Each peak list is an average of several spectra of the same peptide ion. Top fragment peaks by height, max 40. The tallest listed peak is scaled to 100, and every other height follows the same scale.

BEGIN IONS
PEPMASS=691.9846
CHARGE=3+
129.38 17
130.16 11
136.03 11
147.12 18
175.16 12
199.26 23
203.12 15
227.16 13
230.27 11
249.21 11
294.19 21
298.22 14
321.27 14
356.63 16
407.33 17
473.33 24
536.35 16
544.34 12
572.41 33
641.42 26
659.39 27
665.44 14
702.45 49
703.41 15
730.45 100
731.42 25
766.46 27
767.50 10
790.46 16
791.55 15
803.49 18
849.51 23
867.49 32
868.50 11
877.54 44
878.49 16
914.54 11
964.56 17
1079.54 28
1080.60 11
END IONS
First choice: RDNSVSAFSDQTTEEIM[Oxidation]K, probability 0.99
Monoisotopic mass: 2072.9321 Da
Explained intensity: 71%
Bond coverage: 14 of 17
Annotated peaks: 147.12 [y1], 294.19 [y2], 407.33 [y3], 536.35 [y4], 665.44 [y5], 766.46 [y6], 867.49 [y7], 473.33 [b4], 572.41 [b5], 659.39 [b6], 730.45 [b7], 877.54 [b8], 964.56 [b9], 1079.54 [b10], 641.42 [b6-H2O], 544.34 [a5], 702.45 [a7], 849.51 [y7-H2O or a8], 731.42 [b7 isotope], 767.50 [y6 isotope], 868.50 [y7 isotope], 878.49 [b8 isotope], 1080.60 [b10 isotope]

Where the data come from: Sample origin: Zea mays. Note that fragmentation was by HCD. Expect fragment mass errors of up to 0.5 m/z.